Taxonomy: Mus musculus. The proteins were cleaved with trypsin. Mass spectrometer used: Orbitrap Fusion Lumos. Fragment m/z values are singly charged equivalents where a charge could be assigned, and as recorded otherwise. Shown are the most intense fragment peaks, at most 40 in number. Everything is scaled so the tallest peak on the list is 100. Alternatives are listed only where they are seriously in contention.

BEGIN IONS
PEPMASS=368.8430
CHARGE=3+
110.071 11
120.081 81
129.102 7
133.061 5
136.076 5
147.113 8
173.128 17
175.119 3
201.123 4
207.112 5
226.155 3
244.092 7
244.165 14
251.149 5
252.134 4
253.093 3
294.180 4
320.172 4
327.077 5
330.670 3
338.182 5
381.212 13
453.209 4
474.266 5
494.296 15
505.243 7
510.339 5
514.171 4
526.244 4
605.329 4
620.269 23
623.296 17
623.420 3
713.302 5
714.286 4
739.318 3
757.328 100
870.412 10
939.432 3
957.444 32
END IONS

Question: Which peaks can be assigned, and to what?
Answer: y(6) (757.328) | F immonium (120.081) | y(8) (957.444) | y(5) (620.269) | int(SL-CO) (173.128) | y(2) (244.165) | H immonium (110.071) | y(7) (870.412) | y(1) (147.113) | y(1)-H2O (129.102) | y(4) (505.243) | int(SLH) (338.182) | a(2) (207.112) | int(LH) (251.149) | int(HDC(+57.02)T) (514.171) | int(SLH-H2O) (320.172) | int(SL) (201.123) | int(SLHD) (453.209) | y(8)-H2O (939.432) | int(HD) (253.093) | y(2)-H2O (226.155) | y(6)-H2O (739.318)

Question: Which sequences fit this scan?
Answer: FSLHDC(+57.02)TPK
Reliability: near certain

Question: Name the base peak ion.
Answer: You are looking at y(6) at m/z 757.328, which corresponds to the last 6 residues (HDCTPK), charge 1+.